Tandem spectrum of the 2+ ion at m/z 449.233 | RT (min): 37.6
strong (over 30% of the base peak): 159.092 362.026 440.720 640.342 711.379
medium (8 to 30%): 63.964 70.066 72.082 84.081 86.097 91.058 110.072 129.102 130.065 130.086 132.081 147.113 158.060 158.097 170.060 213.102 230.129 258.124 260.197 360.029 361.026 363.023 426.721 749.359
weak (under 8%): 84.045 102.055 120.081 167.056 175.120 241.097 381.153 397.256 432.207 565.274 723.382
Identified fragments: 84.045: imm(E-H2O), 84.081: imm(K-NH3), 86.097: imm(L/I), 102.055: imm(E), 110.072: imm(H), 129.102: y1-H2O, 130.086: y1-NH3, 147.113: y1, 159.092: imm(W), 230.129: a2, 258.124: b2, 260.197: y2, 381.153: internal NEH, 397.256: y3, 440.720: prec-NH3²⁺, 640.342: y5, 711.379: y6
Sequence: WANEHLK [secure]
Mods: none
Elemental formula: C41H60N12O11
Monoisotopic mass: 896.4505 Da
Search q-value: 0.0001
Protein match: Filamin-A (cher, Q9VEN1)
Residues: 24-30
Measured neutral mass: 896.451 Da
Residues the ladder does not order: N3-E4

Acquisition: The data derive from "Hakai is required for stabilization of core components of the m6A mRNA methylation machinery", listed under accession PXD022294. Organism of origin: Drosophila melanogaster. The sample: strain: S2R+; material: cells; genotype: control knockdown (lacZ dsRNA). The enzyme used for digestion was trypsin. Fragmentation by HCD; spectra measured on Q Exactive Plus.